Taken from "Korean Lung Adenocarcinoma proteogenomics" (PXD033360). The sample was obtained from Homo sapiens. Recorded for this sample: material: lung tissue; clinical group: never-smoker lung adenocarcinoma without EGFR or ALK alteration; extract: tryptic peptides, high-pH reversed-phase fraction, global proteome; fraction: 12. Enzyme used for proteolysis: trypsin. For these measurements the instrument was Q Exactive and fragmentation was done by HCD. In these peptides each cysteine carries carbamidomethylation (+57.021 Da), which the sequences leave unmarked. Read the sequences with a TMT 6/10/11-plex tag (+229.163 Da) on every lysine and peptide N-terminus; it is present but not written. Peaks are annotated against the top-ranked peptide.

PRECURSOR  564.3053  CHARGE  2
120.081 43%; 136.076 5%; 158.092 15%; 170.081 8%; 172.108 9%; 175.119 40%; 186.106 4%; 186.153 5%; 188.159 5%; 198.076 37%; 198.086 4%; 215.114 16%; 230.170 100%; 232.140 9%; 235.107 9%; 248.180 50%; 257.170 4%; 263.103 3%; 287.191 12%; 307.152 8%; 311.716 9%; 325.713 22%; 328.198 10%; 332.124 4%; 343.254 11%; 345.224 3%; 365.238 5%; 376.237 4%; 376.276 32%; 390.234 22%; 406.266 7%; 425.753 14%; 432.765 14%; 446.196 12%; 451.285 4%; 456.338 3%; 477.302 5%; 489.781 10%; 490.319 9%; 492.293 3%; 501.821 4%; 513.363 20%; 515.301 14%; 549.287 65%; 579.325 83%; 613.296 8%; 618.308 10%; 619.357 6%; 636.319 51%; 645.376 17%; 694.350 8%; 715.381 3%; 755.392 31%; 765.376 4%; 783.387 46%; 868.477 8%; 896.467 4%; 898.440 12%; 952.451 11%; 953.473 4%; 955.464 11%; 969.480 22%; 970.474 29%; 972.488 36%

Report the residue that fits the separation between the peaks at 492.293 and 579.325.
Subtraction gives 87.032, which matches the residue mass of serine (S) (87.032).

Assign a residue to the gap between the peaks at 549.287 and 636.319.
The gap comes to 87.032. The residue that fits is serine (S), residue mass 87.032.

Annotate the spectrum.
175.119: y1+
232.140: y2+
345.224: y3+
492.293: y4+
579.325: y5+
694.350: y6+
287.191: b1+
549.287: b3+
636.319: b4+
783.387: b5+
896.467: b6+
158.092: y1-NH3+
215.114: y2-NH3+
328.198: y3-NH3+
618.308: b4-H2O+
765.376: b5-H2O+
406.266: a2+
755.392: a5+
868.477: a6+
120.081: immonium F
230.170: whole tag

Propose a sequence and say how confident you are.
GFDSFLGR (99%)

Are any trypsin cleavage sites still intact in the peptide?
None present.